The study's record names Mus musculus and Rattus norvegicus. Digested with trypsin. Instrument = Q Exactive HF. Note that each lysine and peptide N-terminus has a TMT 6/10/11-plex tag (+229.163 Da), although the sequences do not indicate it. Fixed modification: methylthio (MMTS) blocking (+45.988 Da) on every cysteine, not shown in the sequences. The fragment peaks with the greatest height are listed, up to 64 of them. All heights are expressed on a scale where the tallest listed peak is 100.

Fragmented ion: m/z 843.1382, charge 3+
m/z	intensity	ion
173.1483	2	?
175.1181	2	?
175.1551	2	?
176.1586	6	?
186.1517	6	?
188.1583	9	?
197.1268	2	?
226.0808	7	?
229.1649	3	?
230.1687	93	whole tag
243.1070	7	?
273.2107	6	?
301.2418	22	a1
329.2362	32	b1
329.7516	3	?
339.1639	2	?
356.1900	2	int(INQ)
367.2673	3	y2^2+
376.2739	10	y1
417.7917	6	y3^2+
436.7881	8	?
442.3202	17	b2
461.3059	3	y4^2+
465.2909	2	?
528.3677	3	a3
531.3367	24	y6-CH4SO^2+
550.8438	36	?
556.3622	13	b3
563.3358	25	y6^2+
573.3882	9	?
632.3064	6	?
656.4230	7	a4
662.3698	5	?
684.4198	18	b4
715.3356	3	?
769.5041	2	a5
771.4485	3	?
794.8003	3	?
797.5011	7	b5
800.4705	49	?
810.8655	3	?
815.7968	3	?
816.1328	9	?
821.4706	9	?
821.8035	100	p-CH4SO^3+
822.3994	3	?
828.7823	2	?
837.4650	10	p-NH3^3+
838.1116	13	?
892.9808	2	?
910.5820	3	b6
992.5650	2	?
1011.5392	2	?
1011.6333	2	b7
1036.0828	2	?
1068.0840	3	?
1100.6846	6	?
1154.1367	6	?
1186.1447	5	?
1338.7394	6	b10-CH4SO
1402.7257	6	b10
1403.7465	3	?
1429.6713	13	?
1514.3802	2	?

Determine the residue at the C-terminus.
Lysine [K].

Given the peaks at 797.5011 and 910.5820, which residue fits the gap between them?
The difference is 113.0809, which corresponds to leucine or isoleucine (L/I), residue mass 113.0841.

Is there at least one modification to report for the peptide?
Yes. Reportable: oxidation on M9 and oxidation on M12.

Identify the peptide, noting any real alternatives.
#1 VINQILTEM(ox)DGM(ox)STKK | near certain